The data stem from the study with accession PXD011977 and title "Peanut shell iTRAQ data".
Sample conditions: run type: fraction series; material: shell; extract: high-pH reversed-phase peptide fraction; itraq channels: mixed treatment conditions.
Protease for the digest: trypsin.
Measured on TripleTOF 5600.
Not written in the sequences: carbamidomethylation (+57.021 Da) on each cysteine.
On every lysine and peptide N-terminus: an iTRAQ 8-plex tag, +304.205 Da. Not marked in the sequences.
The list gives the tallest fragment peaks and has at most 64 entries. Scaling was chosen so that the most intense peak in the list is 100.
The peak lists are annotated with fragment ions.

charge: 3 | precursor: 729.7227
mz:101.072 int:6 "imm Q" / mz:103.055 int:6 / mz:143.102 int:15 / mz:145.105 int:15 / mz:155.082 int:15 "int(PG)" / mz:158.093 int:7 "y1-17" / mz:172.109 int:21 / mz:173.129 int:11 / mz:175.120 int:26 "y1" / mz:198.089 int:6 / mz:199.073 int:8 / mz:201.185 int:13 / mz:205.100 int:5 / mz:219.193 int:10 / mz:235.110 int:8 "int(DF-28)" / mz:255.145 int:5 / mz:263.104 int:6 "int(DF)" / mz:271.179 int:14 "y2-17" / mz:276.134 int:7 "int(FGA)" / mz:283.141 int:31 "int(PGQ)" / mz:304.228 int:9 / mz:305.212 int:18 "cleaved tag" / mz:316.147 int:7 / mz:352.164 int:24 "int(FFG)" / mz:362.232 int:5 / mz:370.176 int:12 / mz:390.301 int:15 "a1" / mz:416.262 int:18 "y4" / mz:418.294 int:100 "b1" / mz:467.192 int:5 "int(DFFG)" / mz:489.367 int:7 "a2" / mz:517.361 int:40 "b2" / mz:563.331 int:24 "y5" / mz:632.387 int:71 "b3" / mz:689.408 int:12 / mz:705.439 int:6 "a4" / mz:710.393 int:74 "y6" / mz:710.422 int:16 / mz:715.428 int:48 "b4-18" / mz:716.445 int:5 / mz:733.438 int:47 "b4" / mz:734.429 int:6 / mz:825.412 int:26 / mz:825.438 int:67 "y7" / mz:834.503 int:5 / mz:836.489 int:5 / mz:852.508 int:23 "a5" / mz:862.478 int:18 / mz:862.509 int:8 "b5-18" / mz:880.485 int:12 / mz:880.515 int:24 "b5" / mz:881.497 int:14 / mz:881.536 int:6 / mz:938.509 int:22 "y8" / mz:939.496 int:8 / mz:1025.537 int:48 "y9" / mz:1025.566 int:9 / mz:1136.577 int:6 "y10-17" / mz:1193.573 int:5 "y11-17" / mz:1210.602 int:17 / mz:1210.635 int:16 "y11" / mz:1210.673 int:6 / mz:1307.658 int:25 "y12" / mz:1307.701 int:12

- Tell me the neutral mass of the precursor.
  The expression (m/z − 1.00728) × 3 evaluates to 2186.146 Da.

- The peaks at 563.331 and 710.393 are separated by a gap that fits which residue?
  A gap of 147.062 fits phenylalanine (F), residue mass 147.068.

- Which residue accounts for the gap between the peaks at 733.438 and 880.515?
  Observed difference: 147.077. Matching residue: phenylalanine (F). Residue mass: 147.068.

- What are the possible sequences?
  LVDTFPGQSIDFFGALR [0.99]

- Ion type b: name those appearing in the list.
  b1, b2, b3, b4 and b5.

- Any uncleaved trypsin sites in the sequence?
  None.

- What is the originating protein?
  Ribulose bisphosphate carboxylase/oxygenase activase, chloroplastic (Fragments) (RCA, P85086), residues 124 to 140 (other genes whose proteins hold it: 4).